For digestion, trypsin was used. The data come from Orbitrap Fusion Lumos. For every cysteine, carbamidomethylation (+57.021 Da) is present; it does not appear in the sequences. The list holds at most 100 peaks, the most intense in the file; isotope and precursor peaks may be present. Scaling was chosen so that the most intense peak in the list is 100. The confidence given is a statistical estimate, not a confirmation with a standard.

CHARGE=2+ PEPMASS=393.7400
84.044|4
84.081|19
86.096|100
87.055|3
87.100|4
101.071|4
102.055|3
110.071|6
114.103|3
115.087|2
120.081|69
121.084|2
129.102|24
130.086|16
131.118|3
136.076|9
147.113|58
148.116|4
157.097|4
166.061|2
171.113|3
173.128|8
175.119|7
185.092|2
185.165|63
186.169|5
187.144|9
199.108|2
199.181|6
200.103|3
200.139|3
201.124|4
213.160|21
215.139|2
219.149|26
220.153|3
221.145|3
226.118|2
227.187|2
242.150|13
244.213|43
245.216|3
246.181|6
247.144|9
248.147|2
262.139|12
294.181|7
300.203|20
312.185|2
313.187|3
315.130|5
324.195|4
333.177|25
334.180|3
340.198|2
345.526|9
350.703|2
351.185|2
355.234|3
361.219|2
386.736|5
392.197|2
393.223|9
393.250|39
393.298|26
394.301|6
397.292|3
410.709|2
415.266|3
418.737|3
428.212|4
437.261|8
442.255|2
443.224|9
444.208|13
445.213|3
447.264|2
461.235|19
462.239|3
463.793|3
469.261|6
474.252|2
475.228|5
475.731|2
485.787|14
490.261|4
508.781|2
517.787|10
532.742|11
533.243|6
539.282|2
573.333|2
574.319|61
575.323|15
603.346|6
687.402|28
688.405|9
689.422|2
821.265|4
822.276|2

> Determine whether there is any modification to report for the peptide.
No, none.

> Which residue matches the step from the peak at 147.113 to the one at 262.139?
Gap of 115.026 observed, consistent with residue mass 115.027 for aspartate (D).

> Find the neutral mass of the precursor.
785.465 Da; that is (m/z − 1.00728) times 2.

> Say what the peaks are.
147.113  y1
262.139  y2
333.177  y3
461.235  y4
574.319  y5
687.402  y6
213.160  b2
129.102  y1-H2O
130.086  y1-NH3
443.224  y4-H2O
444.208  y4-NH3
185.165  a2
200.103  internal-QA
242.150  internal-IQ
313.187  internal-IQA
315.130  internal-QAD
355.234  internal-LIQ
428.212  internal-IQAD
84.044  immonium Q-NH3
84.081  immonium K-NH3
86.096  immonium L/I
101.071  immonium Q
87.100  immonium L/I M+1
148.116  y1 M+1
186.169  a2 M+1
334.180  y3 M+1
445.213  y4-NH3 M+1
462.239  y4 M+1
575.323  y5 M+1
688.405  y6 M+1

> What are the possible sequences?
VLIQADK (secure)

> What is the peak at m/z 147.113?
Ion: y1. m/z: 147.113. Corresponds to the last residue (K), charge 1+.

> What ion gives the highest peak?
The peak at m/z 86.096 belongs to immonium L/I, i.e. the immonium ion of leucine or isoleucine.

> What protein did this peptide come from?
Malate dehydrogenase, putative (EHI_092450, C4LV07), residues 38 to 44.

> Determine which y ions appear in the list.
y1, y2, y3, y4, y5 and y6.